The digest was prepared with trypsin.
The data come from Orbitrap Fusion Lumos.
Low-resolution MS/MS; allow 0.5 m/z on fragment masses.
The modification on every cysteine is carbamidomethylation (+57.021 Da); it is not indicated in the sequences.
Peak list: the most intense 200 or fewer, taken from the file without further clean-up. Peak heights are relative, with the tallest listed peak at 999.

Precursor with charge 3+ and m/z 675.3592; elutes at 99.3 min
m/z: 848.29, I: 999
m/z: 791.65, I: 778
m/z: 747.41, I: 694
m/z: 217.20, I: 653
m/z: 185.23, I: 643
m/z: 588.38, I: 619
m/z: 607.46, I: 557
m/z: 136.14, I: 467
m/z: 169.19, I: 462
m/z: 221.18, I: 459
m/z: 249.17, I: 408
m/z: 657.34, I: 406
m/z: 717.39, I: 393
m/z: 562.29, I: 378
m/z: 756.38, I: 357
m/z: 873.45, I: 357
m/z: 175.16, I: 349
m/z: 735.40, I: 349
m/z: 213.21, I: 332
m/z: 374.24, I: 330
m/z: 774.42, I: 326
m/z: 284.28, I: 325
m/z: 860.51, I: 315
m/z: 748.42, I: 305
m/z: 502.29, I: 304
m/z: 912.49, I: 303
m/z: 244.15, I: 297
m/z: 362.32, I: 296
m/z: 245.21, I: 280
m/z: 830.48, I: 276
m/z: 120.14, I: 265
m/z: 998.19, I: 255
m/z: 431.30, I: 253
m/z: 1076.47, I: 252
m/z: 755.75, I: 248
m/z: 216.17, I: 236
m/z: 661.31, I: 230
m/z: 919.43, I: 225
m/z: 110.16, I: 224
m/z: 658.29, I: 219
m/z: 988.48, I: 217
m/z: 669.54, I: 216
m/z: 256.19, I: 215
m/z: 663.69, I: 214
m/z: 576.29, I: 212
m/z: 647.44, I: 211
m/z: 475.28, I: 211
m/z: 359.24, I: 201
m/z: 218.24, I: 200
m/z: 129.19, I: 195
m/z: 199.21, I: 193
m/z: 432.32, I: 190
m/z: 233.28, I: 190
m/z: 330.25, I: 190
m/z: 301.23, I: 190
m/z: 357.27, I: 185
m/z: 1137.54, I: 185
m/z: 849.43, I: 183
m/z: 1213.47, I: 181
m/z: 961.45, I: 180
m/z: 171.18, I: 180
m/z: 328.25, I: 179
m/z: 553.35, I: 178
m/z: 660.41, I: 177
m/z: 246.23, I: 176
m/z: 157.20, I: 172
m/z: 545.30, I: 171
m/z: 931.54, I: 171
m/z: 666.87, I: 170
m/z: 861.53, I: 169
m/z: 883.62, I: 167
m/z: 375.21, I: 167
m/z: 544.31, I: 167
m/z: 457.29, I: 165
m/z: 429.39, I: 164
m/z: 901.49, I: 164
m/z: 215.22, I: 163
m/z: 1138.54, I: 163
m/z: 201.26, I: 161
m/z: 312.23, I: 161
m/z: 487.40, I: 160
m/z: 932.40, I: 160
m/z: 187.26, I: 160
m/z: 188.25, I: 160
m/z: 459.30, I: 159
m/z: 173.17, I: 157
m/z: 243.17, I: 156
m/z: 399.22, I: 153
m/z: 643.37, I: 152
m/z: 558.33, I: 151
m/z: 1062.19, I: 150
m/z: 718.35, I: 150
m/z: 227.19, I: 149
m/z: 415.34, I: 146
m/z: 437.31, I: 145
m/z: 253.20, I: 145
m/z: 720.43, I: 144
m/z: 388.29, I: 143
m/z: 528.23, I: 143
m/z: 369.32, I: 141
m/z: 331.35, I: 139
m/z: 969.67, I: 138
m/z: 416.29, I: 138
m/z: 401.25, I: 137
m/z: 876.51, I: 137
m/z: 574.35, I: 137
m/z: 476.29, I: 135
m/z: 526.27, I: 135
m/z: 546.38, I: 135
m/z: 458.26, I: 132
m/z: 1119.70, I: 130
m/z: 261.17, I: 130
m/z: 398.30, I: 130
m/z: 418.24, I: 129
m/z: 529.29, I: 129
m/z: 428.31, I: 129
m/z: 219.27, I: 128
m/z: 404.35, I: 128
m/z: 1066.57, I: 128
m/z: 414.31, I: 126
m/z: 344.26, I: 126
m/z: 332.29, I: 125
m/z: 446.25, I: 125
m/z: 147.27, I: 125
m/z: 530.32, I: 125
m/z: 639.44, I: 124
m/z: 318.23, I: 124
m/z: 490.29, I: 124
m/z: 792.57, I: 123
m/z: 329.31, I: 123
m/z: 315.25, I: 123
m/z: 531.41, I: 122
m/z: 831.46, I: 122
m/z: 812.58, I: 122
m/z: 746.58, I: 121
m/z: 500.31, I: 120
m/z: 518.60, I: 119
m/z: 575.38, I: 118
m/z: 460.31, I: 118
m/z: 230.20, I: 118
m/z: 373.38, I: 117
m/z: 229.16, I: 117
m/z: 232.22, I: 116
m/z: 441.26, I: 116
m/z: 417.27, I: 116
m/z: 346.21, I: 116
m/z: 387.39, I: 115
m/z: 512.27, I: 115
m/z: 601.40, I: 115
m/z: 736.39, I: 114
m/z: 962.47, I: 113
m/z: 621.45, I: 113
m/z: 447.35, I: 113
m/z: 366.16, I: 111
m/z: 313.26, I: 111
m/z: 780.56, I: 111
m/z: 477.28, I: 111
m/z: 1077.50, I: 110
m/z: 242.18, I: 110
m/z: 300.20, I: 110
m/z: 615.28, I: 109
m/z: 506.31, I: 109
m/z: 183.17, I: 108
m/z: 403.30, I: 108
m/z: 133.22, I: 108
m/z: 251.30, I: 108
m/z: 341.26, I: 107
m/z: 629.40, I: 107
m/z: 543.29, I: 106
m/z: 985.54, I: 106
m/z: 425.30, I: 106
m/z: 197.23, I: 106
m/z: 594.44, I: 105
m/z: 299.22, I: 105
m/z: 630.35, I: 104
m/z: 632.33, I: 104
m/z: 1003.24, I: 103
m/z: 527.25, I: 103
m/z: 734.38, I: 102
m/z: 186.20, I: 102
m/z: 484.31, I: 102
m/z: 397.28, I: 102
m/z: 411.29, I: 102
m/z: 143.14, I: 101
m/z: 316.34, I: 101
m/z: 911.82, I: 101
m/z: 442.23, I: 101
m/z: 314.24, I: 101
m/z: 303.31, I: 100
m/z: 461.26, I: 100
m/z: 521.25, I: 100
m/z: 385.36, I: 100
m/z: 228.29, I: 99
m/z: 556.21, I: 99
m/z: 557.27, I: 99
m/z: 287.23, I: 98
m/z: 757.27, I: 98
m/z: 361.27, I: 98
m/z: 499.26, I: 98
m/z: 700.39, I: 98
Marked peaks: none made
Potential peptides: no peptide assigned